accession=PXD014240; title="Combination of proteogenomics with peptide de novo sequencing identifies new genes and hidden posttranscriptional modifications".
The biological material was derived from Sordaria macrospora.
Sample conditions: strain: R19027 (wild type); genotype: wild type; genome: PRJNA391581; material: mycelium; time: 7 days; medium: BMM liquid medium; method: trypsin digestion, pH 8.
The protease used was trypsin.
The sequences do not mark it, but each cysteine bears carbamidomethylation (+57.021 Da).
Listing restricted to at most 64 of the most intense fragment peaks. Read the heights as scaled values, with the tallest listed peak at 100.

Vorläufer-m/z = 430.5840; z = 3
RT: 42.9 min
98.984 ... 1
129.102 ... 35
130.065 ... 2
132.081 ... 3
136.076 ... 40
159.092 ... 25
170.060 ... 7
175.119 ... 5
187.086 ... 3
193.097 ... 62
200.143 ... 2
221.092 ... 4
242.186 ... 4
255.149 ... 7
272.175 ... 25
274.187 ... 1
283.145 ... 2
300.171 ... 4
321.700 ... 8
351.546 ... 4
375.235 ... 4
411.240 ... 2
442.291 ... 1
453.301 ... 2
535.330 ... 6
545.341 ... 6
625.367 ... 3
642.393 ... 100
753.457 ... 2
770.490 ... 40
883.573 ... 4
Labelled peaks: 136.076 imm. Y; 159.092 imm. W; 175.119 y1; 193.097 a2; 221.092 b2; 242.186 internal IK; 272.175 internal WI-CO; 274.187 y2; 300.171 internal WI; 321.700 y6++; 375.235 y3; 442.291 y8++; 535.330 y9++; 545.341 y5; 625.367 y6-NH3; 642.393 y6; 753.457 y7-NH3; 770.490 y7; 883.573 y8
Peptide matches:
  GYWIKPGLTVR - confident, 99%
PTMs: none
Calculated mass: 1288.7292 Da
Share of listed intensity explained: 83%
Backbone bonds with an ion: 8 of 10
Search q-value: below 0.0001